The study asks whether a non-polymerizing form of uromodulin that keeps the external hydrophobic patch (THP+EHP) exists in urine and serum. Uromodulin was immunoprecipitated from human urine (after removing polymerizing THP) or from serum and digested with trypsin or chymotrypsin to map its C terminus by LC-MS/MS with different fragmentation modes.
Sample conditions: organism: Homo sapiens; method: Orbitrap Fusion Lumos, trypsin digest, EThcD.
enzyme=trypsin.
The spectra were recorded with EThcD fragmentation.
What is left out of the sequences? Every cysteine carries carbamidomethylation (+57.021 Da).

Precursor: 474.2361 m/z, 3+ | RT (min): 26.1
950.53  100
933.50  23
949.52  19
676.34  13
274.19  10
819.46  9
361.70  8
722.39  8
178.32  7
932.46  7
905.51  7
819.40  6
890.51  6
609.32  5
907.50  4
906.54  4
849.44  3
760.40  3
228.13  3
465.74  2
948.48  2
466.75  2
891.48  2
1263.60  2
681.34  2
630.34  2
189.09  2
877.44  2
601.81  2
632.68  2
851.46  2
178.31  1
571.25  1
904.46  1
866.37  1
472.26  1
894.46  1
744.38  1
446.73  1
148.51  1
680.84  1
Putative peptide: DSHVDSAHLNLGR (probable)
Chemical formula: C58H93N21O21
Calculated monoisotopic mass: 1419.6855 Da
Backbone bonds with an ion: 4 of 12
Observed mass: 1419.686 Da
Residues the ladder does not order: D1-S2, H3-D5, S6-H8, L9-G12
Peak annotations:
950.53  100 "?"
933.50  23 "?"
949.52  19 "?"
676.34  13 "?"
274.19  10 "?"
819.46  9 "?"
361.70  8 "?"
722.39  8 "?"
178.32  7 "?"
932.46  7 "?"
905.51  7 "?"
819.40  6 "?"
890.51  6 "?"
609.32  5 "?"
907.50  4 "?"
906.54  4 "?"
849.44  3 "?"
760.40  3 "?"
228.13  3 "?"
465.74  2 "?"
948.48  2 "?"
466.75  2 "?"
891.48  2 "?"
1263.60  2 "c12"
681.34  2 "?"
630.34  2 "?"
189.09  2 "?"
877.44  2 "?"
601.81  2 "z11^2"
632.68  2 "?"
851.46  2 "z8"
178.31  1 "?"
571.25  1 "c5"
904.46  1 "?"
866.37  1 "c8"
472.26  1 "?"
894.46  1 "?"
744.38  1 "?"
446.73  1 "?"
148.51  1 "?"
680.84  1 "?"